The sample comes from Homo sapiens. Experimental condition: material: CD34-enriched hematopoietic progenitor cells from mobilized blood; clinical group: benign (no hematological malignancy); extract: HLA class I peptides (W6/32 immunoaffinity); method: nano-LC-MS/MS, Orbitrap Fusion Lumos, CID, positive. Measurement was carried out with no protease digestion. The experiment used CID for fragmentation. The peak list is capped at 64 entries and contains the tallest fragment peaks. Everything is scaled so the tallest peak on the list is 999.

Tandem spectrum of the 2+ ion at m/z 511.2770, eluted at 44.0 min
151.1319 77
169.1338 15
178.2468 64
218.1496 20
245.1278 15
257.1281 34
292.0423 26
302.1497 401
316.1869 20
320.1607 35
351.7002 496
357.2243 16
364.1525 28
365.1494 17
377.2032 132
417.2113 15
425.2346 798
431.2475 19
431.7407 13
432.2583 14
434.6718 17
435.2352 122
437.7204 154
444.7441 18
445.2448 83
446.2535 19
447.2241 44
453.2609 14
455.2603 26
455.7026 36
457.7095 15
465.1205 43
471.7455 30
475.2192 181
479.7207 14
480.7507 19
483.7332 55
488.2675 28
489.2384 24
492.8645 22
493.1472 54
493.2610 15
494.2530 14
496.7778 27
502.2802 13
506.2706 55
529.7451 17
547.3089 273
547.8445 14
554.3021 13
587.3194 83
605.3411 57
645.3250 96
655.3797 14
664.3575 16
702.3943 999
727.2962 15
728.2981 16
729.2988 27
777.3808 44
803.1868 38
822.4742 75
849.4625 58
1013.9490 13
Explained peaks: [(435.2352, "y3 +PRY"), (506.2706, "y4 +A"), (605.3411, "y5 +V"), (702.3943, "y6 +P"), (351.7002, "y6++"), (849.4625, "y7 +F"), (425.2346, "y7++"), (320.1607, "b3 +ATF"), (417.2113, "b4 +P"), (587.3194, "b6 +VA"), (245.1278, "y4-NH3++"), (302.1497, "b3-H2O"), (445.2448, "int TFPV")]
Leading candidate: ATFPVAPRY - 0.99
Modifications: none
Theoretical neutral mass: 1020.5393 Da
Precursor error: +0.2 ppm
Intensity explained: 61%
Bonds covered: 5 of 8
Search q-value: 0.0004
Protein's organism: Homo sapiens